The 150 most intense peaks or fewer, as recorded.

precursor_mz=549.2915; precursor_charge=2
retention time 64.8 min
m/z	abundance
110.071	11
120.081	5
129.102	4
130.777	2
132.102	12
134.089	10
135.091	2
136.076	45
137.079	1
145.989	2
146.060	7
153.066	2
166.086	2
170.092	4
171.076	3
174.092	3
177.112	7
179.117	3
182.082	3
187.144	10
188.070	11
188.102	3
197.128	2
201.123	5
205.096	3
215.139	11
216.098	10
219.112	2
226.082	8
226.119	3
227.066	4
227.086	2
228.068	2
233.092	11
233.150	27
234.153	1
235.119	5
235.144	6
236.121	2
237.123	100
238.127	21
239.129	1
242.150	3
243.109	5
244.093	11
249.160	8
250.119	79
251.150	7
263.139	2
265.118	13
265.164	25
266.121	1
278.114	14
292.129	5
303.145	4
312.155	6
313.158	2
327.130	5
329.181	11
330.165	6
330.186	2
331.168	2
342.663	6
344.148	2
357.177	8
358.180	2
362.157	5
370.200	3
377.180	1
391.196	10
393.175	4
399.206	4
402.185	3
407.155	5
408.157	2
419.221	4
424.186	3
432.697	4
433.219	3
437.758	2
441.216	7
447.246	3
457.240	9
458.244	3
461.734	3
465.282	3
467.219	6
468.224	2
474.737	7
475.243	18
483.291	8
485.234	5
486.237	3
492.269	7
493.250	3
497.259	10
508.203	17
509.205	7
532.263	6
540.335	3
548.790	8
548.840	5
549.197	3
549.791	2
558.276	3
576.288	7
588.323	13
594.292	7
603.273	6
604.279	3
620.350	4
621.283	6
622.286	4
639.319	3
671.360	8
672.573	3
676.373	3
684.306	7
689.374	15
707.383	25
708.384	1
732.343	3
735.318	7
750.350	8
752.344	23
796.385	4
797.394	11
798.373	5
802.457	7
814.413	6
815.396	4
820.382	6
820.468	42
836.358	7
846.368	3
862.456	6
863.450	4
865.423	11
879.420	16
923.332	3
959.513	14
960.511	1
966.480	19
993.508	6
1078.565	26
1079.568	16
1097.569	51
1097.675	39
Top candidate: NYLSHHLTI (near certain, 99%)
PTMs: none
Monoisotopic mass: 1096.5665 Da
Intensity explained: 37%
Protein match: Polyadenylate-binding protein-interacting protein 1 (PAIP1, Q9H074)
Organism: Homo sapiens
Order taken from the database: none
Matched peaks:
mz,ion
132.102,y1+
233.150,y2+
483.291,y4+
242.150,y4++
620.350,y5+
707.383,y6+
820.468,y7+
492.269,y8++
278.114,b2+
391.196,b3+
752.344,b6+
865.423,b7+
433.219,b7++
966.480,b8+
215.139,y2-H2O+
465.282,y4-H2O+
689.374,y6-H2O+
802.457,y7-H2O+
735.318,b6-NH3+
474.737,b8-H2O++
250.119,a2+
1097.569,precursor+
344.148,int SHH-H2O
362.157,int SHH
475.243,int LSHH
110.071,H immonium
136.076,Y immonium
137.079,Y immonium iso1
234.153,y2+ iso1
708.384,y6+ iso1

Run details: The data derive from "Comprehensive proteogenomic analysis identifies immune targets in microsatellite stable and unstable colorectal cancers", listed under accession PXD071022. Organism(s): Homo sapiens. Conditions of this sample: material: primary tumor tissue (colon); clinical group: colorectal adenocarcinoma; extract: HLA class I peptides (W6/32 immunoprecipitation). No protease step here; the peptides were measured undigested. What were the spectra measured on? Orbitrap Ascend.